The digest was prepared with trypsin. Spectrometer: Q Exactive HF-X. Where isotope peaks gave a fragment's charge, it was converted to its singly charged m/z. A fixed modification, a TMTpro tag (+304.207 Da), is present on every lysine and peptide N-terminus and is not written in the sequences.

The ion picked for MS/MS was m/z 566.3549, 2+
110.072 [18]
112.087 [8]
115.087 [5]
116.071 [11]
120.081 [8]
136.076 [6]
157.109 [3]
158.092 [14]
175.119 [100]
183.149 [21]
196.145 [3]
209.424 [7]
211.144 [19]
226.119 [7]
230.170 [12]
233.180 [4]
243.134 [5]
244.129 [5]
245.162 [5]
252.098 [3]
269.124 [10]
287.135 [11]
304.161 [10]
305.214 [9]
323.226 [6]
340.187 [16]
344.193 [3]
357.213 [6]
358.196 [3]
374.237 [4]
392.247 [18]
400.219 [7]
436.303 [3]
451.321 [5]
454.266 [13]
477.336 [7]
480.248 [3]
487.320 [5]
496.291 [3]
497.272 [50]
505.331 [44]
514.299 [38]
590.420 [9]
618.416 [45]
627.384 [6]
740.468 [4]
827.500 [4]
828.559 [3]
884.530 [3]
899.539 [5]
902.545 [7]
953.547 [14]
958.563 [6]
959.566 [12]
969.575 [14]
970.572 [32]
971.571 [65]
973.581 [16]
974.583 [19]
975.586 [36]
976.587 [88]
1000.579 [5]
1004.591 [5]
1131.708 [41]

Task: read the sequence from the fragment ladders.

The precursor at m/z 566.3549 with charge 2+ has a neutral mass of 1130.695 Da.

For the y series, read from the C-terminus and start from water plus a proton (19.018):
y1 175.119: +156.101 = R
y2 304.161: +129.042 = E
y4 514.299: +210.138 = a gap consistent with L/I + P
y5 627.384: +113.085 = L/I
y6 740.468: +113.084 = L/I
Last y ion to whole peptide (MH+): 391.23 = S with the terminal +304.21

From the N-terminus, the b series, with one proton (1.007) as its origin:
b1 392.247: +391.240 = S with the terminal +304.21
b2 505.331: +113.084 = L/I
b3 618.416: +113.085 = L/I
b5 828.559: +210.143 = a gap consistent with L/I + P
(MH+ - H2O) less the final b ion: 285.13 = a gap consistent with E + R, or V + W

Partial sequence: SLL[210.143]ER. L = Leu or Ile.

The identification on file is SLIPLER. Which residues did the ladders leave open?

210.143 = PL (calculated 210.137)
Total: 1130.698 Da calculated, 1130.695 Da from the precursor.

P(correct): 98%
Fragment assignments: 175.119 = y1 | 304.161 = y2 | 514.299 = y4 | 627.384 = y5 | 740.468 = y6 | 392.247 = b1 | 505.331 = b2 | 618.416 = b3 | 828.559 = b5 | 157.109 = y1-H2O | 158.092 = y1-NH3 | 287.135 = y2-NH3 | 400.219 = y3-NH3 | 496.291 = y4-H2O | 497.272 = y4-NH3 | 487.320 = b2-H2O | 477.336 = a2 | 590.420 = a3 | 1131.708 = prec | 340.187 = int. PLE | 112.087 = imm(R-NH3) | 305.214 = cleaved tag